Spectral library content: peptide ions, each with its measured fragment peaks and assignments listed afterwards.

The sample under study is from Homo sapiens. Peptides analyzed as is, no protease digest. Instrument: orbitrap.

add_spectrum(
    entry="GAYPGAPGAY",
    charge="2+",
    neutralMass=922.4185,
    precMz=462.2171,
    Mz=[70.064, 72.081, 74.061, 84.082, 86.097, 87.044, 89.060, 91.058, 101.060, 101.071, 115.087, 116.071, 119.049, 120.081, 129.066, 132.102, 133.086, 136.076, 145.086, 155.082, 165.055, 167.056, 167.081, 172.108, 177.112, 182.081, 195.124, 198.124, 207.122, 215.128, 226.118, 239.149, 247.108, 253.118, 257.196, 283.139, 292.129, 295.177, 297.157, 310.140, 326.183, 341.018, 352.197, 354.177, 359.028, 361.187, 380.191, 389.181, 407.191, 423.234, 429.089, 445.264, 451.228, 453.771, 478.229, 479.749, 489.246, 497.757, 517.238, 543.260, 582.306, 632.299, 696.384, 1224.658],
    intensity=[146, 75, 14, 20, 128, 24, 217, 53, 57, 31, 15, 31, 14, 32, 27, 34, 146, 999, 101, 119, 196, 44, 21, 65, 120, 416, 27, 24, 22, 20, 268, 30, 22, 48, 17, 31, 24, 16, 17, 17, 34, 42, 17, 82, 422, 38, 57, 38, 323, 43, 143, 77, 87, 28, 19, 61, 80, 29, 43, 21, 17, 47, 19, 27],
    assignment=["immonium P", "", "", "", "", "", "", "", "", "a2", "", "", "", "", "b2", "", "", "immonium Y", "", "", "", "", "", "", "", "y1", "", "", "", "", "internal PGA", "", "", "y2", "", "internal GAPG", "b3", "", "internal APGA", "y3", "", "", "", "", "", "a4", "internal PGAPG", "b4", "y4", "", "", "", "internal PGAPGA", "", "y5", "", "a6", "", "b6", "", "", "y7", "", ""]
)
Match probability: 99%

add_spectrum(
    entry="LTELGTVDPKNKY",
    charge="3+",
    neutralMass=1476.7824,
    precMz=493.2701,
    Mz=[102.054, 110.072, 119.050, 120.081, 125.107, 129.103, 131.081, 136.076, 142.123, 152.107, 159.076, 165.055, 169.134, 171.112, 173.128, 182.081, 185.093, 187.145, 197.129, 201.124, 203.103, 213.087, 215.139, 218.455, 226.119, 226.155, 231.098, 240.134, 241.082, 243.146, 254.150, 257.124, 272.159, 281.123, 310.176, 326.172, 340.199, 341.183, 344.181, 355.159, 365.182, 369.262, 371.238, 373.172, 383.193, 424.219, 436.254, 449.237, 453.217, 468.297, 482.758, 502.258, 552.313, 579.289, 583.315, 632.342, 649.368, 764.398, 765.384, 840.459, 863.463, 1021.534, 1134.599, 1496.104],
    intensity=[79, 136, 22, 152, 60, 383, 70, 387, 201, 121, 70, 93, 69, 20, 54, 182, 20, 373, 268, 40, 166, 60, 398, 26, 55, 160, 307, 57, 43, 99, 59, 21, 36, 25, 43, 102, 59, 52, 66, 19, 69, 24, 26, 31, 94, 113, 24, 80, 21, 257, 21, 24, 64, 19, 52, 80, 999, 83, 22, 26, 52, 297, 21, 19],
    assignment=["immonium E", "", "", "", "", "", "internal GT-CO", "immonium Y", "", "", "internal GT", "", "", "internal LG", "internal TV-CO", "y1", "internal DP-CO", "a2", "b2-H2O", "internal TV", "internal TE-CO", "internal DP", "b2", "", "", "internal PK", "internal TE", "", "", "internal KN", "internal LGT-H2O", "", "internal LGT", "", "y2", "b3-H2O", "internal PKN", "internal DPK", "b3", "", "", "", "internal KNK", "internal GTVD", "", "y3", "", "", "", "internal PKNK", "y8++", "y9-H2O++", "y4", "", "", "y11++", "y5", "y6", "", "", "y7", "y9", "", ""]
)
Match probability: 99%

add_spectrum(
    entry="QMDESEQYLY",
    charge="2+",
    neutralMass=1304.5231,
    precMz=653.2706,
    Mz=[91.053, 101.071, 102.055, 110.071, 119.049, 120.081, 129.065, 129.102, 136.076, 147.044, 165.055, 182.081, 199.071, 217.082, 240.098, 245.077, 247.108, 249.160, 258.108, 264.134, 292.129, 295.166, 314.096, 333.154, 345.140, 351.622, 358.105, 375.135, 403.159, 469.136, 486.166, 487.151, 504.175, 507.214, 507.718, 508.210, 539.206, 556.169, 573.196, 574.180, 589.205, 591.209, 592.186, 684.233, 685.218, 702.235, 719.260, 720.254, 737.272, 752.270, 781.391, 830.299, 831.291, 848.307, 883.307, 974.508, 977.518, 993.362, 994.347, 1002.502, 1011.374, 1032.436, 1078.407, 1096.426],
    intensity=[38, 73, 45, 80, 33, 100, 39, 45, 999, 18, 139, 264, 29, 28, 30, 74, 25, 75, 19, 15, 36, 114, 20, 23, 45, 28, 36, 16, 20, 15, 20, 68, 50, 16, 50, 65, 17, 20, 44, 50, 24, 42, 16, 19, 22, 81, 17, 100, 89, 19, 16, 115, 51, 250, 19, 42, 20, 74, 60, 37, 19, 43, 39, 42],
    assignment=["", "a1", "immonium E", "", "", "", "", "", "immonium Y", "", "", "y1", "internal ES-H2O", "internal ES", "internal EQ-H2O", "internal DE", "", "", "internal EQ", "internal QY-CO", "internal QY", "y2", "", "", "internal SEQ", "", "b3-NH3", "b3", "", "", "b4-H2O", "b4-NH3", "b4", "", "", "", "", "", "b5-H2O", "b5-NH3", "", "b5", "", "", "", "b6-H2O", "", "b6", "", "", "", "b7-H2O", "b7-NH3", "b7", "", "", "", "b8-H2O", "b8-NH3", "", "b8", "", "", ""]
)
Match probability: 99%